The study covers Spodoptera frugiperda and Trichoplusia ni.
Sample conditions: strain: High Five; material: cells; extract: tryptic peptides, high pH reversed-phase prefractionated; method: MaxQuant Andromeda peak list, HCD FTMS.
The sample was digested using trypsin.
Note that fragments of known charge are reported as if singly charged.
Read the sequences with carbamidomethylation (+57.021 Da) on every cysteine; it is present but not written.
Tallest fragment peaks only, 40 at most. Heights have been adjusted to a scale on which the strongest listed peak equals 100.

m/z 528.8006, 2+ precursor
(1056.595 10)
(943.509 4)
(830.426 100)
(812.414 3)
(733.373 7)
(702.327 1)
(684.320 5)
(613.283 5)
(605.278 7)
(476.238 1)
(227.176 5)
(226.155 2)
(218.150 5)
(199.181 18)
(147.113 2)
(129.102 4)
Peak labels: 147.113 is y1 +K | 218.150 is y2 +A | 476.238 is y4 +EE | 605.278 is y5 +E | 733.373 is y6 +K | 830.426 is y7 +P | 943.509 is y8 +L | 227.176 is b2 +LL | 129.102 is y1-H2O | 812.414 is y7-H2O | 199.181 is a2 | 1056.595 is p | 226.155 is internal PK | 613.283 is internal PKEEE | 684.320 is internal PKEEEA
Assignment: LLPKEEEAK (99%)
Bonds covered: 7 of 8
Protein: alpha-glucosidase (LOC113492491, A0A7E5VBV1)
Neutral mass: 1055.587 Da
Stretches of unproven order: none